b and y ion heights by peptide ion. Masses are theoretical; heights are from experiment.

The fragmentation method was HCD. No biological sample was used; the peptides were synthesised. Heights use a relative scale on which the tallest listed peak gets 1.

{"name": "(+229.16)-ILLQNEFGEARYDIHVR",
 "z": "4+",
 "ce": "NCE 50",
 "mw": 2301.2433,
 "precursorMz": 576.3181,
 "Mz": [175.119,206.127,274.187,343.254,411.246,456.338,515.283,524.330,569.422,608.315,639.357,681.849,697.481,802.421,811.524],
 "i": [0.38,0.04,0.09,0.91,0.08,1.00,0.05,0.21,0.28,0.03,0.05,0.02,0.08,0.07,0.02],
 "ann": ["y1","y3²⁺","y2","b1","y3","b2","y8²⁺","y4","b3","y10²⁺","y5","y11²⁺","b4","y6","b5"]}

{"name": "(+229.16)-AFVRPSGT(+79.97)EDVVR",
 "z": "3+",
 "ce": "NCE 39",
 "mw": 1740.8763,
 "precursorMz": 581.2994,
 "Mz": [175.119,274.187,301.207,352.226,373.256,444.269,448.276,472.779,488.283,547.344,617.325,627.808,685.321],
 "i": [1.00,0.11,0.25,0.53,0.88,0.04,0.57,0.08,0.17,0.27,0.28,0.08,0.12],
 "ann": ["y1","y2","b1","b4²⁺","y3","b6²⁺","b2","b7²⁺","y4","b3","y5","b9²⁺","b10²⁺"]}

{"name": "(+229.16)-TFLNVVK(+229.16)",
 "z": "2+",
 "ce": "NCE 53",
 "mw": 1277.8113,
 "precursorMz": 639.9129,
 "Mz": [331.218,376.276,475.344,478.286,574.413,591.370,688.456,705.413,801.540,804.482],
 "i": [1.00,0.52,0.26,0.72,0.07,0.37,0.05,0.49,0.01,0.04],
 "ann": ["b1","y1","y2","b2","y3","b3","y4","b4","y5","b5"]}

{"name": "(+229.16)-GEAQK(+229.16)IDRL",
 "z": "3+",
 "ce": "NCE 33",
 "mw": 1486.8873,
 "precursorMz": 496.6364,
 "Mz": [288.203,416.234,486.798,536.837,543.340,600.853,601.359],
 "i": [0.56,0.12,0.44,0.12,0.19,0.75,1.00],
 "ann": ["y2","b2","b5²⁺","y7²⁺","b6²⁺","b7²⁺","y8²⁺"]}

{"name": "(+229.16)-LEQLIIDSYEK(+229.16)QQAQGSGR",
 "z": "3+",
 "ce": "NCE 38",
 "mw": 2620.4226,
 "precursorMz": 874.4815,
 "Mz": [175.119,232.140,319.172,343.254,376.194,472.297,504.252,575.290,594.836,600.355,659.357,703.348,713.440,740.889,784.405,826.524,831.407,841.918,896.019,898.460,939.608,955.003,960.048,1024.077,1054.635,1059.596,1123.625,1141.667,1188.665,1224.163,1317.707,1433.773,1480.771,1567.803,1682.830,1795.914,1908.998],
 "i": [0.22,0.07,0.05,0.48,0.16,0.63,0.09,0.19,0.10,1.00,0.03,0.12,0.71,0.03,0.19,0.38,0.10,0.03,0.03,0.03,0.08,0.02,0.02,0.03,0.18,0.02,0.02,0.05,0.09,0.02,0.05,0.04,0.03,0.11,0.07,0.05,0.02],
 "ann": ["y1","y2","y3","b1","y4","b2","y5","y6","y9²⁺","b3","y10²⁺","y7","b4","y11²⁺","y12²⁺","b5","y8","y13²⁺","b11²⁺","y14²⁺","b6","y15²⁺","b12²⁺","b13²⁺","b7","b14²⁺","b15²⁺","b8","y9","b18²⁺","y10","b10","y11","y12","y13","y14","y15"]}

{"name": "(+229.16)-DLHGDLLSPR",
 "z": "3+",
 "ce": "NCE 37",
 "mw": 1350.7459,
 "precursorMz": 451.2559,
 "Mz": [175.119,272.172,298.174,326.684,345.197,359.204,384.198,440.740,447.743,458.281,472.288,585.372,595.340,652.362,700.399,757.420,767.389,880.473,894.479],
 "i": [0.16,0.15,0.35,0.15,0.91,0.25,1.00,0.08,0.09,0.96,0.35,0.40,0.05,0.01,0.17,0.47,0.10,0.01,0.01],
 "ann": ["y1","y2","b3²⁺","b4²⁺","b1","y3","b5²⁺","b6²⁺","y8²⁺","b2","y4","y5","b3","b4","y6","y7","b5","b6","y8"]}

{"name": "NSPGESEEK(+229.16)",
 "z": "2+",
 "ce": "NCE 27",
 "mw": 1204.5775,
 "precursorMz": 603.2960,
 "Mz": [202.082,299.135,376.276,485.199,502.759,505.318,546.275,634.361,721.393,850.436,907.457,1004.510],
 "i": [0.03,0.01,0.02,0.01,1.00,0.04,0.07,0.02,0.08,0.01,0.03,0.06],
 "ann": ["b2","b3","y1","b5","y7²⁺","y2","y8²⁺","y3","y4","y5","y6","y7"]}

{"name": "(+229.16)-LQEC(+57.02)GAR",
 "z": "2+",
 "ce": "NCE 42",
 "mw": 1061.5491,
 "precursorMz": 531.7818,
 "Mz": [175.119,303.178,343.254,463.208,471.313,592.251,600.355,720.309,760.386,817.408,888.445],
 "i": [1.00,0.16,0.39,0.37,0.47,0.14,0.46,0.33,0.15,0.49,0.32],
 "ann": ["y1","y3","b1","y4","b2","y5","b3","y6","b4","b5","b6"]}

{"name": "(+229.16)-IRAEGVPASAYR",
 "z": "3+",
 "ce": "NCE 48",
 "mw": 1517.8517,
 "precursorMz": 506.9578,
 "Mz": [175.119,250.181,285.700,332.674,338.182,343.254,350.221,378.732,409.219,428.266,476.793,496.251,499.355,512.311,555.827,567.289,570.393,588.810,664.341,699.435,756.457,763.410,820.431,855.525,949.474,1020.511,1023.615,1110.647],
 "i": [1.00,0.29,0.03,0.03,0.12,0.29,0.40,0.47,0.11,0.43,0.38,0.46,0.06,0.28,0.12,0.61,0.03,0.02,0.65,0.14,0.19,0.03,0.11,0.15,0.04,0.06,0.02,0.02],
 "ann": ["y1","b2²⁺","b3²⁺","y6²⁺","y2","b1","b4²⁺","b5²⁺","y3","b6²⁺","b7²⁺","y4","b2","b8²⁺","b9²⁺","y5","b3","y11²⁺","y6","b4","b5","y7","y8","b6","y9","y10","b8","b9"]}

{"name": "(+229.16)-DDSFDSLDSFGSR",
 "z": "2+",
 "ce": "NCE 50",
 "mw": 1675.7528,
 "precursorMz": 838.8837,
 "Mz": [175.119,262.151,319.172,345.197,460.224,466.241,547.256,553.273,668.300,694.325,781.384,809.352,868.416,896.383,1124.495],
 "i": [0.71,0.10,0.12,0.57,1.00,0.09,0.51,0.50,0.03,0.17,0.01,0.64,0.12,0.14,0.03],
 "ann": ["y1","y2","y3","b1","b2","y4","b3","y5","y6","b4","y7","b5","y8","b6","b8"]}

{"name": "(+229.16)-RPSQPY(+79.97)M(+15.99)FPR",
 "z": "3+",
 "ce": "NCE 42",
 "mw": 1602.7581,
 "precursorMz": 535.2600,
 "Mz": [175.119,193.639,242.166,272.172,285.682,349.711,386.271,398.237,419.240,453.683,519.752,566.276,570.356,593.270,698.415,906.358,1038.497],
 "i": [0.67,0.17,0.15,0.71,0.40,1.00,0.22,0.47,0.34,0.05,0.99,0.06,0.27,0.15,0.25,0.10,0.03],
 "ann": ["y1","b1²⁺","b2²⁺","y2","b3²⁺","b4²⁺","b1","b5²⁺","y3","y6²⁺","b6²⁺","y4","b3","b7²⁺","b4","y6","b6"]}

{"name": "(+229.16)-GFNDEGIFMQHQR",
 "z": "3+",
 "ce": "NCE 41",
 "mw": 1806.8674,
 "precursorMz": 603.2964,
 "Mz": [175.119,220.622,287.192,303.178,350.171,423.706,434.260,440.236,548.303,568.295,663.330,699.336,792.373,846.404,849.394,959.488,962.478,1016.509],
 "i": [0.37,0.05,0.19,0.22,0.04,0.03,0.27,0.29,0.32,0.30,1.00,0.39,0.30,0.49,0.82,0.03,0.12,0.08],
 "ann": ["y1","y3²⁺","b1","y2","y5²⁺","y6²⁺","b2","y3","b3","y4","b4","y5","b5","y6","b6","y7","b7","y8"]}

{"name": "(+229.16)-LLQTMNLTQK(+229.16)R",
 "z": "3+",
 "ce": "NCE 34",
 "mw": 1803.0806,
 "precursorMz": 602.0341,
 "Mz": [175.119,266.692,330.721,343.254,381.245,437.787,456.338,494.809,532.377,560.329,584.397,610.853,660.435,674.882,685.445,731.424,761.483,815.492,816.485,874.567,930.528,988.610,1043.612,1119.651,1144.660,1220.698,1272.718,1348.757,1461.841],
 "i": [0.69,0.06,0.03,1.00,0.08,0.08,0.77,0.07,0.07,0.13,0.90,0.24,0.11,0.52,0.87,0.96,0.24,0.58,0.69,0.11,0.58,0.27,0.15,0.24,0.07,0.31,0.07,0.18,0.07],
 "ann": ["y1","y2²⁺","y3²⁺","b1","y4²⁺","y5²⁺","b2","y6²⁺","y2","y7²⁺","b3","y8²⁺","y3","y9²⁺","b4","y10²⁺","y4","b10²⁺","b5","y5","b6","y6","b7","y7","b8","y8","b9","y9","y10"]}